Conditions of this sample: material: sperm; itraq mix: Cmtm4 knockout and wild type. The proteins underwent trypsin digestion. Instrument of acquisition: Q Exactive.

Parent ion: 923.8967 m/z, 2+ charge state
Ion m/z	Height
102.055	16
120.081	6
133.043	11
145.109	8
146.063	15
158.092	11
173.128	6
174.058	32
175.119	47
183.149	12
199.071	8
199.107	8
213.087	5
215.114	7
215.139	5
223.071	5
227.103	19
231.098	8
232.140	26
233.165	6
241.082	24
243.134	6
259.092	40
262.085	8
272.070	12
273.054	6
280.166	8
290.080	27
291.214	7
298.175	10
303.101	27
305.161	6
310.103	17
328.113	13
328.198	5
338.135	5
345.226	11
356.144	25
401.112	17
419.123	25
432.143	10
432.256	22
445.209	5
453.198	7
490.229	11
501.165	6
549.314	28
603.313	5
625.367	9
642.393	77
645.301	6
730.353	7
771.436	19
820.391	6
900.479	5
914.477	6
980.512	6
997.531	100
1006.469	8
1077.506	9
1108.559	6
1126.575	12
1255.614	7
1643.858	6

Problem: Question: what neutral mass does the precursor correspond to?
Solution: In daltons, 1845.779, from (m/z − 1.00728) × 2.

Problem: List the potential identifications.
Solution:
1. [Acetyl]-MEEC[Carbamidomethyl]EEPEEPISLGR	99%

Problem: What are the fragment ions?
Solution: 102.06 (imm(E)), 133.04 (imm(C(cam))), 146.06 (a1), 158.09 (y1-NH3), 174.06 (b1), 175.12 (y1), 199.11 (EP-CO internal), 215.11 (y2-NH3), 227.10 (EP internal), 231.10 (EE-CO internal), 232.14 (y2), 241.08 (EE-H2O internal), 259.09 (EE internal), 262.09 (EC[Carbamidomethyl]-CO internal), 272.07 (EC[Carbamidomethyl]-H2O internal), 280.17 (PIS-H2O internal), 290.08 (EC[Carbamidomethyl] internal), 298.18 (PIS internal), 303.10 (b2), 328.20 (y3-NH3), 338.14 (EEP-H2O internal), 345.23 (y3), 356.14 (EEP internal), 401.11 (EEC[Carbamidomethyl]-H2O internal), 419.12 (EEC[Carbamidomethyl] internal), 432.14 (b3), 432.26 (y4), 453.20 (PEEP internal), 625.37 (y6-NH3), 642.39 (y6), 771.44 (y7), 900.48 (y8), 980.51 (y9-NH3), 997.53 (y9), 1108.56 (y10-H2O), 1126.58 (y10), 1255.61 (y11)

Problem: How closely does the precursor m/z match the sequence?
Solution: The mass error is +1.5 ppm, as the calculated m/z is 923.8953.

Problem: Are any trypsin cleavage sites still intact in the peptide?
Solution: Zero missed sites.